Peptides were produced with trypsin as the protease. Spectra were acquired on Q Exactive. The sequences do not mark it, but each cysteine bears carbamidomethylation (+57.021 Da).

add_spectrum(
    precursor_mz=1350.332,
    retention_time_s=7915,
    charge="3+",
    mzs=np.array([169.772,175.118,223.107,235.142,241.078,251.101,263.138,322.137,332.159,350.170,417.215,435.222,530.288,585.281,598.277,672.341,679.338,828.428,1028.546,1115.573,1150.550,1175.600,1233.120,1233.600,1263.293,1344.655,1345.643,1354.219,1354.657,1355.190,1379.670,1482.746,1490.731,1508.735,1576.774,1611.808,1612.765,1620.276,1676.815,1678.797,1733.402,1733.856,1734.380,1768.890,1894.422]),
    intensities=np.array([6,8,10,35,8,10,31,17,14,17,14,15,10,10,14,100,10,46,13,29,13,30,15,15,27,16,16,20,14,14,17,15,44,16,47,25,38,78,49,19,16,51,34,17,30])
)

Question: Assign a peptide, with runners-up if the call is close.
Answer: YVSYALLSGDSSVLEDRCLNGLKETYSSLGVPASGNAR, probability 99%

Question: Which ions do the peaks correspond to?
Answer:
672.341 → y7
1620.276 → y31²⁺
1676.815 → y32²⁺
1576.774 → y30²⁺
828.428 → y9
1490.731 → y28²⁺
235.142 → a2
263.138 → b2
1175.600 → y22²⁺
1115.573 → y12
322.137 → internal-SYA
1768.890 → y34²⁺
1379.670 → y14
350.170 → b3
1508.735 → y15
1345.643 → y25-NH3²⁺
1344.655 → prec-NH3³⁺
1733.402 → y33²⁺
1233.120 → y23²⁺
435.222 → internal-SYAL
332.159 → b3-H2O
417.215 → y4
1150.550 → b21²⁺
1028.546 → y11
679.338 → b6-H2O
223.107 → internal-SY-CO
251.101 → internal-SY
175.118 → y1

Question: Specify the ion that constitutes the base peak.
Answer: m/z 672.341 represents y7, namely the last 7 residues (PASGNAR), charge 1+.